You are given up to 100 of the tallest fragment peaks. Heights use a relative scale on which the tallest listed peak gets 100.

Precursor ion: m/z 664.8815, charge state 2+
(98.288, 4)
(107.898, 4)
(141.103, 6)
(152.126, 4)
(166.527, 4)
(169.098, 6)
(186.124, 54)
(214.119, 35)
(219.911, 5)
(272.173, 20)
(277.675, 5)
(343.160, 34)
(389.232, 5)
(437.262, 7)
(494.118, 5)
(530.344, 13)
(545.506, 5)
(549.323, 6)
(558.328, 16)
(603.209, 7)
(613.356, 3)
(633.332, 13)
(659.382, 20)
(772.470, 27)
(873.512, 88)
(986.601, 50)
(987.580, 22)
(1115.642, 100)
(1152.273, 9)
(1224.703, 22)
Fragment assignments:
530.34 → y4
659.38 → y5
772.47 → y6
873.51 → y7
437.26 → y7++
986.60 → y8
1115.64 → y9
558.33 → y9++
214.12 → b2
343.16 → b3
549.32 → y9-H2O++
186.12 → a2
Best match: NVELTIENIRK (99%)
PTMs: none | Calculated mass: 1327.7460 Da | Precursor mass error: +1.9 ppm | Share of listed intensity explained: 75% | Bond coverage: 6 of 10 | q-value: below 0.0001 | Precursor neutral mass: 1327.748 Da | Stretches of unproven order: N1-V2, N8-K11

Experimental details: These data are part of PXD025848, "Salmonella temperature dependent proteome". Sample from Salmonella enterica subsp. enterica serovar Typhimurium str. 14028S. Experimental condition: strain: 14028s (NCTC 12023); genotype: wild type; material: whole cell lysate; treatment: growth temperature 20 °C; medium: LB medium. Protease for the digest: trypsin. MS used: Q Exactive.